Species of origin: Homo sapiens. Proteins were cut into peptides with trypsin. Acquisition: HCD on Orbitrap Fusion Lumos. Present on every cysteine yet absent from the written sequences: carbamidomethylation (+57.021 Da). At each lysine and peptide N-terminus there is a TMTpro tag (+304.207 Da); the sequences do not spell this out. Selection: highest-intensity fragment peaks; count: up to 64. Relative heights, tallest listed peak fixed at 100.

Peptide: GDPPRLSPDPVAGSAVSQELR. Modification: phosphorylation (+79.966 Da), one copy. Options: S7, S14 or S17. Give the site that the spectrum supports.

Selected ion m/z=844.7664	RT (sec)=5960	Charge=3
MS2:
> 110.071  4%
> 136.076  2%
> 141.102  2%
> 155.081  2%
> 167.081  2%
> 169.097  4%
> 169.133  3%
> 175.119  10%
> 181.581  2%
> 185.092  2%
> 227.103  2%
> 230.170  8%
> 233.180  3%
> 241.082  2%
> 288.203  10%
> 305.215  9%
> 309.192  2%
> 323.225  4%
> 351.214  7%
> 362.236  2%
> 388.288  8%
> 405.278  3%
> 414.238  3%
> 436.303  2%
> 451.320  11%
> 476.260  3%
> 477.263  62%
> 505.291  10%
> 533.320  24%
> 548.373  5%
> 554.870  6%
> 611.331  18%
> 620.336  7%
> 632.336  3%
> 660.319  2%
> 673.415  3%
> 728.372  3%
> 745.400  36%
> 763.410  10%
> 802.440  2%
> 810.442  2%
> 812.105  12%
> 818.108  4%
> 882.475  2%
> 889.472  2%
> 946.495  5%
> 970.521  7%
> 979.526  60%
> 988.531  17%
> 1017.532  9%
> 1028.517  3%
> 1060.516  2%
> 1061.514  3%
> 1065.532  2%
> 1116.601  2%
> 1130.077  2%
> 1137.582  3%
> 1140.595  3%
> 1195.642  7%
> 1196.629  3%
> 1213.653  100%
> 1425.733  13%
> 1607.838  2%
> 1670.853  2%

It sits on S7: GDPPRLS[Phospho]PDPVAGSAVSQELR. What is seen for y10 at 1017.532, y12 at 1213.653 and y14 at 1425.733 fits S7 and does not fit S14. Ion evidence (y10 at 1017.532, y12 at 1213.653 and y14 at 1425.733) fits S7, not S17.

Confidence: 0.99
Peak identities:
* 175.119 = y1
* 288.203 = y2
* 305.215 = cleaved tag
* 351.214 = int(PPR)
* 362.236 = b1
* 414.238 = b5^2+
* 477.263 = b2
* 505.291 = b7-98^2+
* 611.331 = b9-98^2+
* 632.336 = y5
* 660.319 = b9^2+
* 802.440 = y7
* 810.442 = b5-17
* 812.105 = precursor-98^3+
* 882.475 = y17-98^2+
* 889.472 = y8
* 946.495 = y9
* 979.526 = y19-98^2+
* 1017.532 = y10
* 1028.517 = y19^2+
* 1116.601 = y11
* 1195.642 = y12-18
* 1196.629 = y12-17
* 1213.653 = y12
* 1425.733 = y14
* 1607.838 = y16-98